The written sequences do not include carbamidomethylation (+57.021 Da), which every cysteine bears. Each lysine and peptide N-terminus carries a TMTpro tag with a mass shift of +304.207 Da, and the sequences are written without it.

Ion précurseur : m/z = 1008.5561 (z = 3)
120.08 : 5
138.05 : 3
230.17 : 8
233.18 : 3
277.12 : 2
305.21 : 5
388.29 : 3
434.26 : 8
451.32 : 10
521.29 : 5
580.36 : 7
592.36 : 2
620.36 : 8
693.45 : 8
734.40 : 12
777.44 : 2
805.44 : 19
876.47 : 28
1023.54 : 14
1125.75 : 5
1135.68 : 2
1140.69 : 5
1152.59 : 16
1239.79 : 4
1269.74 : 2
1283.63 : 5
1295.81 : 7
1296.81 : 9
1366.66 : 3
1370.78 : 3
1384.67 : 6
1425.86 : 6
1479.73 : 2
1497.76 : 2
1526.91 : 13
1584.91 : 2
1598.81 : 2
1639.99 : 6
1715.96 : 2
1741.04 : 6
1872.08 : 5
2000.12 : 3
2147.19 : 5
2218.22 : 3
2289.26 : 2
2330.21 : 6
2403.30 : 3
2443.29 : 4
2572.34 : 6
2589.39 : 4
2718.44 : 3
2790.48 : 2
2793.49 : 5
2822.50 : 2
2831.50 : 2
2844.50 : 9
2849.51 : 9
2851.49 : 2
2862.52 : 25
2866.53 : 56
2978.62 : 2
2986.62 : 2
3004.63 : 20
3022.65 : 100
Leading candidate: ESVNAAFEMTLTEGNKLEK (99%)
Modified residues: only the fixed ones | Mass error: -0.1 ppm | Matched intensity: 42% | Species: Rattus norvegicus | Measured neutral mass: 3022.646 Da | Residues whose order the peaks leave open: none
Identified fragments: 120.08 imm(F) | 277.12 int(FE) | 305.21 whole tag | 434.26 b1+ | 451.32 y1+ | 521.29 b2+ | 580.36 y2+ | 592.36 a3+ | 620.36 b3+ | 693.45 y3+ | 734.40 b4+ | 777.44 a5+ | 805.44 b5+ | 876.47 b6+ | 1023.54 b7+ | 1125.75 y4+ | 1152.59 b8+ | 1239.79 y5+ | 1283.63 b9+ | 1296.81 y6+ | 1366.66 b10-H2O+ | 1384.67 b10+ | 1425.86 y7+ | 1497.76 b11+ | 1526.91 y8+ | 1598.81 b12+ | 1639.99 y9+ | 1741.04 y10+ | 1872.08 y11+

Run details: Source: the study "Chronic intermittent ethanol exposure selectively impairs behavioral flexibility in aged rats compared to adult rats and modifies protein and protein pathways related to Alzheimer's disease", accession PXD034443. The sample derives from Rattus norvegicus. Conditions of this sample: material: hippocampus; time: young adult (8 weeks old at start); tmt mix: ethanol gavage and water gavage rats; fraction: 3. The digesting enzyme was trypsin. For these measurements the instrument was Q Exactive HF.